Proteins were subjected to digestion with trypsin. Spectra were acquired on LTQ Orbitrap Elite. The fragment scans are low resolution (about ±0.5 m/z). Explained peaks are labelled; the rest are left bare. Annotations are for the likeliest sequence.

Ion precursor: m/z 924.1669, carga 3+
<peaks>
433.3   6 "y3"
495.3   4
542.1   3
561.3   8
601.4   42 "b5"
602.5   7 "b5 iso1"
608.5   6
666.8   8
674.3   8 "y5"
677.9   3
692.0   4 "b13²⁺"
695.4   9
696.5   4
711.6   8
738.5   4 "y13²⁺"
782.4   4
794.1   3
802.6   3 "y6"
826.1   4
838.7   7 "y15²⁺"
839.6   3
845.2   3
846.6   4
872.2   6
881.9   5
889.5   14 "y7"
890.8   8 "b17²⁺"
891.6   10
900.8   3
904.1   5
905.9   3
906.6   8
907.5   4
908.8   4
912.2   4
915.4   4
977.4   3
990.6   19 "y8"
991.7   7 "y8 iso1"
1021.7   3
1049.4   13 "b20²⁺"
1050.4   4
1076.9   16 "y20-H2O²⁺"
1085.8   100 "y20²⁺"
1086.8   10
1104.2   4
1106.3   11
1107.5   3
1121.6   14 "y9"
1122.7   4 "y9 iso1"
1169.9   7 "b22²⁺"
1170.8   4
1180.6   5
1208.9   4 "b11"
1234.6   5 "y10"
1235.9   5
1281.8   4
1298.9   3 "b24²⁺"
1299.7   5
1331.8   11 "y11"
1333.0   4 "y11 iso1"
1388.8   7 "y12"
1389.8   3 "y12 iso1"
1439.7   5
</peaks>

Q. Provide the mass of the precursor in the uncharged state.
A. 2769.479 Da, i.e. (m/z − 1.00728) × 3.

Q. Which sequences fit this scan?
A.
* KLFLVPPTAQLSSGPIMTSQLQEER [0.99]

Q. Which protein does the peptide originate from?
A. CCHC-type domain-containing protein (28H13.350, Q586W3), residues 279 to 303.

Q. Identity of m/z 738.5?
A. For m/z 738.5, the assignment is y13²⁺: the last 13 residues (SGPIMTSQLQEER), charge 2+.

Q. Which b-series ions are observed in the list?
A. b5, b11, b13, b17, b20, b22 and b24.